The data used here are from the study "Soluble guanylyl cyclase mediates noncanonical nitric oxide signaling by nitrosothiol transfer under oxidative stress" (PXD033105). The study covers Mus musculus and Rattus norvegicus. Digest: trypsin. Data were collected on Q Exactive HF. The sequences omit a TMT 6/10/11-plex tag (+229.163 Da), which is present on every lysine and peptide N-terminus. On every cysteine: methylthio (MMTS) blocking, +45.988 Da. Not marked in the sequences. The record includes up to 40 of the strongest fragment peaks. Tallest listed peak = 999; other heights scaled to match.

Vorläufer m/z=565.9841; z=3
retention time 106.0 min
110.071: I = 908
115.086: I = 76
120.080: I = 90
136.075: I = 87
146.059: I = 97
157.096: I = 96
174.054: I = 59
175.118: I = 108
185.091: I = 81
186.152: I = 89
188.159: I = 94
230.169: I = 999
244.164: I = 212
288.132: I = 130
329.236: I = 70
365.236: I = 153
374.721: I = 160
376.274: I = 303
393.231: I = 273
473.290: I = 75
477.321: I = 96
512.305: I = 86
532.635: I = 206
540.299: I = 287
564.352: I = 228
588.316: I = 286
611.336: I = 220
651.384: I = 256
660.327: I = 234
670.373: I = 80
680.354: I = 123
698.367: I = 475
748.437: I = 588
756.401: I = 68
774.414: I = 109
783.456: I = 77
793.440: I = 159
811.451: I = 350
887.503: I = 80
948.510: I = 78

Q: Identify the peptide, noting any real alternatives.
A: YFASIHPSSTK
Assignment confidence: 0.99

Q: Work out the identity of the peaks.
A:
230.169,whole tag
110.071,Imm-H
748.437,y5
698.367,b4
811.451,b5
376.274,y1
540.299,b2
393.231,b1
651.384,y4
564.352,y3
611.336,b3
374.721,y5^2
793.440,b5-H2O
365.236,a1
680.354,b4-H2O
157.096,internal-PS-CO
477.321,y2
120.080,Imm-F
136.075,Imm-Y
512.305,a2
185.091,internal-PS
670.373,a4
948.510,b6
783.456,a5